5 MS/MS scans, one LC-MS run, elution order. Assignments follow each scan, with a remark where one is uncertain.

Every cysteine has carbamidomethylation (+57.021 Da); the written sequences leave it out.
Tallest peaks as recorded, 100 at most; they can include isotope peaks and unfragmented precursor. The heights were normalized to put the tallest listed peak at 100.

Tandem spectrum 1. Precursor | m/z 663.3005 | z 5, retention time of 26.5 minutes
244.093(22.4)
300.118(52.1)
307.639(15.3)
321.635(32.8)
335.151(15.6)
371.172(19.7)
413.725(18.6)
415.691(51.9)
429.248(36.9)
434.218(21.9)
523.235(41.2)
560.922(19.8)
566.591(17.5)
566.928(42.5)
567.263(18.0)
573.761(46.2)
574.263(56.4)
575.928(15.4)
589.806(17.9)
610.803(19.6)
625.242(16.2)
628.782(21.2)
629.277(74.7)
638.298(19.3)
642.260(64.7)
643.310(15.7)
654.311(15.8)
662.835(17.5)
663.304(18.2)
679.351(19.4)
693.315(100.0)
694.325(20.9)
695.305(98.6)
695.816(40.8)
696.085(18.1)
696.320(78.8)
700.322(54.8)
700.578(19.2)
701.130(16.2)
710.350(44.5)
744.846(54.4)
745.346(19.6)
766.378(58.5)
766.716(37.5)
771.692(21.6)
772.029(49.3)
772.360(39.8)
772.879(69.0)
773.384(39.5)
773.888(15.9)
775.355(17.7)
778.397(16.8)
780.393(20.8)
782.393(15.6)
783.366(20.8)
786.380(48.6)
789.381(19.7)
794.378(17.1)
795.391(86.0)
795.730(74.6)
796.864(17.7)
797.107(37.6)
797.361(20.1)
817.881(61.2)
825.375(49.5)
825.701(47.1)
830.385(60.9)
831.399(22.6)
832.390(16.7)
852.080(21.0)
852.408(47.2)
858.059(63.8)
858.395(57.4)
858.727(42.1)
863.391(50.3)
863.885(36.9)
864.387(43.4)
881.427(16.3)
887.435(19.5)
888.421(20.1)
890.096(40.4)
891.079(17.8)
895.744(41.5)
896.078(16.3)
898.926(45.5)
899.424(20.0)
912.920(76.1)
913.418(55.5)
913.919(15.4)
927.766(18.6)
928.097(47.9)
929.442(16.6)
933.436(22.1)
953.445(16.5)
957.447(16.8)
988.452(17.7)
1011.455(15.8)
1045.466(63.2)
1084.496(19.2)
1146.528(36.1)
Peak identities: 335.151 is y2+, 434.218 is y3+, 693.315 is y5+, 830.385 is y6+, 415.691 is y6++, 988.452 is y8+, 1045.466 is y9+, 523.235 is y9++, 1146.528 is y10+, 573.761 is y10++, 695.305 is y12++, 744.846 is y13++, 794.378 is y14++, 771.692 is y20+++, 858.059 is y22+++, 891.079 is y23+++, 642.260 is b5+, 321.635 is b5++, 371.172 is b6++, 783.366 is b13++, 863.391 is b14++, 575.928 is b14+++, 912.920 is b15++, 628.782 is y11-H2O++, 629.277 is y11-NH3++, 625.242 is b5-NH3+, 953.445 is b16-H2O++, 1011.455 is b17-NH3++, 663.304 is parent^5, 574.263 is y10++ isotope, 694.325 is y5+ isotope, 745.346 is y13++ isotope, 772.029 is y20+++ isotope, 772.360 is y20+++ 2nd isotope, 858.395 is y22+++ isotope, 858.727 is y22+++ 2nd isotope, 913.418 is b15++ isotope, 913.919 is b15++ 2nd isotope
Best match: KSCEHVVCPRPQSCVVDQTGSAHCVVCR (high)

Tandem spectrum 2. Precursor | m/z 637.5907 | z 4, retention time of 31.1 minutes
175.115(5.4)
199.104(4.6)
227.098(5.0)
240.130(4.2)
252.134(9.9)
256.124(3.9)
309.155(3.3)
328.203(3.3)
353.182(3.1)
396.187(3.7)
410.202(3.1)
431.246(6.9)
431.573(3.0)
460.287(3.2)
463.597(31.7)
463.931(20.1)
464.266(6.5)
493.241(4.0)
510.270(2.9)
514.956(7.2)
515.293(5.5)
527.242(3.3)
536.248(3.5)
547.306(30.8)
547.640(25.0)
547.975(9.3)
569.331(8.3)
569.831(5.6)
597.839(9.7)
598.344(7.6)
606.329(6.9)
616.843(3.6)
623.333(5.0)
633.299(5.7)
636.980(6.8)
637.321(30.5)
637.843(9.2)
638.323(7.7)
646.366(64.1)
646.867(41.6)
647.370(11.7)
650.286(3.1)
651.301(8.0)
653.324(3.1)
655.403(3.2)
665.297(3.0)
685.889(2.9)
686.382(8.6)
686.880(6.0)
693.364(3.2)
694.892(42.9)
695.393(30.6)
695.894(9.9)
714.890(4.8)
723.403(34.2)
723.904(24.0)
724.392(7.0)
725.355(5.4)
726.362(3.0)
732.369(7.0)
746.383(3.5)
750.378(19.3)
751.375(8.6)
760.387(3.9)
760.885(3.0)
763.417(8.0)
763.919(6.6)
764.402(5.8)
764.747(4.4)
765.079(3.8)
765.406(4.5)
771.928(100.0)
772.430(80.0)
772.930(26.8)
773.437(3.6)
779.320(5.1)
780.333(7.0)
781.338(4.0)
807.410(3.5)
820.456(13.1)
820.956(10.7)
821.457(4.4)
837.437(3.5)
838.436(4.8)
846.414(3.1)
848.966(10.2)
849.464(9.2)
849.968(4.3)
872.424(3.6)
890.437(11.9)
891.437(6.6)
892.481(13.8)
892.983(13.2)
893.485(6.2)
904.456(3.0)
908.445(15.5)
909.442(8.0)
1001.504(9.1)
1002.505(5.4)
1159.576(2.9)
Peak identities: 655.403 is y6+, 328.203 is y6++, 569.331 is y11++, 597.839 is y12++, 646.366 is y13++, 431.246 is y13+++, 694.892 is y14++, 463.597 is y14+++, 723.403 is y15++, 771.928 is y16++, 514.956 is y16+++, 820.456 is y17++, 547.306 is y17+++, 848.966 is y18++, 892.481 is y19++, 764.747 is y25+++, 353.182 is b4+, 410.202 is b5+, 908.445 is b11+, 1159.576 is b14+, 685.889 is y14-H2O++, 686.382 is y14-NH3++, 714.890 is y15-NH3++, 763.417 is y16-NH3++, 633.299 is b8-H2O+, 746.383 is b9-H2O+, 890.437 is b11-H2O+, 252.134 is int. GPP, 309.155 is int. GPPG, 396.187 is int. PGPSG, 493.241 is int. PPGPSG, 463.931 is y14+++ isotope, 464.266 is y14+++ 2nd isotope, 515.293 is y16+++ isotope, 547.640 is y17+++ isotope, 547.975 is y17+++ 2nd isotope, 569.831 is y11++ isotope, 598.344 is y12++ isotope, 646.867 is y13++ isotope, 647.370 is y13++ 2nd isotope, 686.880 is y14-NH3++ isotope, 695.393 is y14++ isotope, 695.894 is y14++ 2nd isotope, 723.904 is y15++ isotope, 763.919 is y16-NH3++ isotope, 765.079 is y25+++ isotope, 772.430 is y16++ isotope, 772.930 is y16++ 2nd isotope, 773.437 is y16++ 3rd isotope, 820.956 is y17++ isotope, 821.457 is y17++ 2nd isotope, 849.464 is y18++ isotope, 849.968 is y18++ 2nd isotope, 891.437 is b11-H2O+ isotope, 892.983 is y19++ isotope, 893.485 is y19++ 2nd isotope, 909.442 is b11+ isotope
Best match: TGPPGPSGISGPPGPPGPAGKEGLRGPR (high)

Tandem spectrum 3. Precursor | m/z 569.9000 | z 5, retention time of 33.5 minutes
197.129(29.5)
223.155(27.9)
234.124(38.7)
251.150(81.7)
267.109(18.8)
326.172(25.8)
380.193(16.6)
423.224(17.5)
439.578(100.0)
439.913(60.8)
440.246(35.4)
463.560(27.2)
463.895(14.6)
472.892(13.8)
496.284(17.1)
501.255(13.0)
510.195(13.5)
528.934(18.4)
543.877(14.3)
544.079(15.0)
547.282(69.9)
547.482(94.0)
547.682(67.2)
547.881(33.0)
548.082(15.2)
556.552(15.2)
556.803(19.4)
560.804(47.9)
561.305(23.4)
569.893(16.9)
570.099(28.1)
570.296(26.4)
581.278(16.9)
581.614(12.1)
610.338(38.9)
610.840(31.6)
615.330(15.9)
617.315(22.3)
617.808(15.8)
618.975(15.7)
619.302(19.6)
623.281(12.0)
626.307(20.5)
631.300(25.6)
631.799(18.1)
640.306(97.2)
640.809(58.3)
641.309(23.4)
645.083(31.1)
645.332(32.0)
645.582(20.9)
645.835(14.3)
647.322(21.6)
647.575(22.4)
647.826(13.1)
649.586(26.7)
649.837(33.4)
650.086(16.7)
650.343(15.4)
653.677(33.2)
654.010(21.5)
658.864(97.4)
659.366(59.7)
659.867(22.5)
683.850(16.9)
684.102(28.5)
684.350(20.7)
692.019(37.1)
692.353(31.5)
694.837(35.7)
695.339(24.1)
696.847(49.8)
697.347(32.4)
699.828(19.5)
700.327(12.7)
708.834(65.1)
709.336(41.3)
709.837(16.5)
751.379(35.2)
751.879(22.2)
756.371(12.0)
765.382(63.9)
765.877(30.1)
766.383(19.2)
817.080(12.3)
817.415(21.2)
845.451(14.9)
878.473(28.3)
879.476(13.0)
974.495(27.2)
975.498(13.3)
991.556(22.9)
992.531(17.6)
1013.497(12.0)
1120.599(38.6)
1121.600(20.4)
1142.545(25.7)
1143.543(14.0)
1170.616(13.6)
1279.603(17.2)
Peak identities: 423.224 is y3+, 765.382 is y6+, 878.473 is y7+, 991.556 is y8+, 496.284 is y8++, 1120.599 is y9+, 560.804 is y9++, 610.338 is y10++, 658.864 is y11++, 439.578 is y11+++, 547.282 is y23^5, 251.150 is b2+, 380.193 is b3+, 623.281 is b5+, 751.379 is b6+, 696.847 is b12++, 618.975 is b16+++, 756.371 is b13-H2O++, 223.155 is a2+, 326.172 is int. PVE, 510.195 is int. HENE, 439.913 is y11+++ isotope, 440.246 is y11+++ 2nd isotope, 547.482 is y23^5 isotope, 547.682 is y23^5 2nd isotope, 547.881 is y23^5 3rd isotope, 561.305 is y9++ isotope, 610.840 is y10++ isotope, 659.366 is y11++ isotope, 659.867 is y11++ 2nd isotope, 697.347 is b12++ isotope, 766.383 is y6+ isotope, 879.476 is y7+ isotope, 1121.600 is y9+ isotope
Best match: IHENEKRLEAGDHPVELLARDFEK (high)

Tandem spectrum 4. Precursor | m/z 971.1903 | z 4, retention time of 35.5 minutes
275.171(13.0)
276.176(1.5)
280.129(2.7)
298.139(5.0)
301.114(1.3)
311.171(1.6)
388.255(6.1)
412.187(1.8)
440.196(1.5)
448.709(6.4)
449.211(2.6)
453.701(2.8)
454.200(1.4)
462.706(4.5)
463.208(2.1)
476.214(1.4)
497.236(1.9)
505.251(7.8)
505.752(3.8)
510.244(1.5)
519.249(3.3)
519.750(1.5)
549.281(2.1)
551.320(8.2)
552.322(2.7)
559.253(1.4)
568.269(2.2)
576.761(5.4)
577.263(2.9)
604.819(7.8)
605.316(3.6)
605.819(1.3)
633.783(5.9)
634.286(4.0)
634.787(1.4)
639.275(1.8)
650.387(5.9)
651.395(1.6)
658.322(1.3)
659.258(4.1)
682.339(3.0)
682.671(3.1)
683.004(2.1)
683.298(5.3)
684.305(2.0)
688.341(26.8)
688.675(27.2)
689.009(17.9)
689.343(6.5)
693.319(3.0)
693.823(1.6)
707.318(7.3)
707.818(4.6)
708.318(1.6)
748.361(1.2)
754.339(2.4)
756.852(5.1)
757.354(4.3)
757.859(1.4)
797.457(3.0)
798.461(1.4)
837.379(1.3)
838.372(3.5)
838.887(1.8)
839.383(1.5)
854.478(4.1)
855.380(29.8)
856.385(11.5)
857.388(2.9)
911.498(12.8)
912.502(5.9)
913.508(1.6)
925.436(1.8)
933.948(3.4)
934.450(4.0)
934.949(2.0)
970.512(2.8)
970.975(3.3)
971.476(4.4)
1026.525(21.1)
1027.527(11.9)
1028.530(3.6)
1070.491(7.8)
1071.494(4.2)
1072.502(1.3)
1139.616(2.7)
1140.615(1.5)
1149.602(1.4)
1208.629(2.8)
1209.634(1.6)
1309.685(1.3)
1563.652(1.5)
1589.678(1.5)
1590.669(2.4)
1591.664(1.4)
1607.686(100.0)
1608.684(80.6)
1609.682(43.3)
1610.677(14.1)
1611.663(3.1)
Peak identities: 275.171 is y3+, 388.255 is y4+, 551.320 is y5+, 650.387 is y6+, 797.457 is y7+, 854.478 is y8+, 911.498 is y9+, 1026.525 is y10+, 1139.616 is y11+, 505.251 is y10-NH3++, 1208.629 is y12-H2O+, 604.819 is y12-H2O++, 1309.685 is y13-CH4SO+, 1607.686 is b30-H2O++, 301.114 is int. NGE, 276.176 is y3+ isotope, 505.752 is y10-NH3++ isotope, 552.322 is y5+ isotope, 605.316 is y12-H2O++ isotope, 605.819 is y12-H2O++ 2nd isotope, 651.395 is y6+ isotope, 798.461 is y7+ isotope, 912.502 is y9+ isotope, 913.508 is y9+ 2nd isotope, 1027.527 is y10+ isotope, 1028.530 is y10+ 2nd isotope, 1140.615 is y11+ isotope, 1209.634 is y12-H2O+ isotope
Best match: IECVSAETTEDCIAKIMNGEADAM[Oxidation]SLDGGFVYIAGK (low); alternatively IECVSAETTEDCIAKIM[Oxidation]NGEADAMSLDGGFVYIAGK (low)
Positional isomers that this scan does not fully resolve.

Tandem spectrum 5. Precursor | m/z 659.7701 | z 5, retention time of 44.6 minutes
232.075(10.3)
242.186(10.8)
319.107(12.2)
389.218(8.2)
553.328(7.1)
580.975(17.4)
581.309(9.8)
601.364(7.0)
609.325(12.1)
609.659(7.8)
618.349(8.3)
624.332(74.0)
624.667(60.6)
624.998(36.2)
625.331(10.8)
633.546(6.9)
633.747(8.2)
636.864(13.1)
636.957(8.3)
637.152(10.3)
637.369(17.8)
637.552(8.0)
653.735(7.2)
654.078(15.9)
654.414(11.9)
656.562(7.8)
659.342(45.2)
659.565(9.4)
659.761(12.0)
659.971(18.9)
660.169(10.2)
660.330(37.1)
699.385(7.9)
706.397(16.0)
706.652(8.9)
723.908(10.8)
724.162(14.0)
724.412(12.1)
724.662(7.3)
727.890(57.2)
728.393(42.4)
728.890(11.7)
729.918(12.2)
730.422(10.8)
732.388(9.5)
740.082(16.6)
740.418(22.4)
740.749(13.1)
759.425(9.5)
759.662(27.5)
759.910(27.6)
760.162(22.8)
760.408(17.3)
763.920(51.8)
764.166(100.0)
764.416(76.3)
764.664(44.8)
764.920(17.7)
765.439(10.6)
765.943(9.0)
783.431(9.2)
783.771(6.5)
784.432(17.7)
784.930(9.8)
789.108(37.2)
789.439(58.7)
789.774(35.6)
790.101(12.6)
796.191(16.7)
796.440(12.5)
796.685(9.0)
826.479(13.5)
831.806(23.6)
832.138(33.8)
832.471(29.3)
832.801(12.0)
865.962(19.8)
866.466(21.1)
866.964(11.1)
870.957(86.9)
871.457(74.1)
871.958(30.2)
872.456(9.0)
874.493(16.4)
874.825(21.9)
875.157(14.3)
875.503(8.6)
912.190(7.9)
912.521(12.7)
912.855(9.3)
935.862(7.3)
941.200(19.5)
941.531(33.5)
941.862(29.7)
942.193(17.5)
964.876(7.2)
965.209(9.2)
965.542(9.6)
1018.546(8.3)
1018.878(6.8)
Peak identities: 601.364 is y10++, 729.918 is y12++, 765.439 is y13++, 553.328 is y14+++, 740.082 is y19+++, 789.108 is y20+++, 831.806 is y21+++, 874.493 is y22+++, 912.190 is y23+++, 941.200 is y24+++, 964.876 is y25+++, 636.957 is y27^5, 242.186 is b2+, 637.152 is y27^5 isotope, 730.422 is y12++ isotope, 740.418 is y19+++ isotope, 740.749 is y19+++ 2nd isotope, 765.943 is y13++ isotope, 789.439 is y20+++ isotope, 789.774 is y20+++ 2nd isotope, 832.138 is y21+++ isotope, 832.471 is y21+++ 2nd isotope, 832.801 is y21+++ 3rd isotope, 874.825 is y22+++ isotope, 875.157 is y22+++ 2nd isotope, 912.521 is y23+++ isotope, 912.855 is y23+++ 2nd isotope, 941.531 is y24+++ isotope, 941.862 is y24+++ 2nd isotope, 942.193 is y24+++ 3rd isotope, 965.209 is y25+++ isotope, 965.542 is y25+++ 2nd isotope
Best match: LKCASLQKFGERAFKAWAVARLSQRFPK at M+1 (fairly high)

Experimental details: The sample under study is from Homo sapiens. Sample conditions: strain: primary adipose-derived stem cells; medium: StemPro E8 serum- and albumin-free medium; time: 24 h preconditioning; method: nanoUPLC C18 reversed phase, Q Exactive Plus, positive mode, label-free. Proteolysis was carried out with trypsin. Dissociation method: HCD.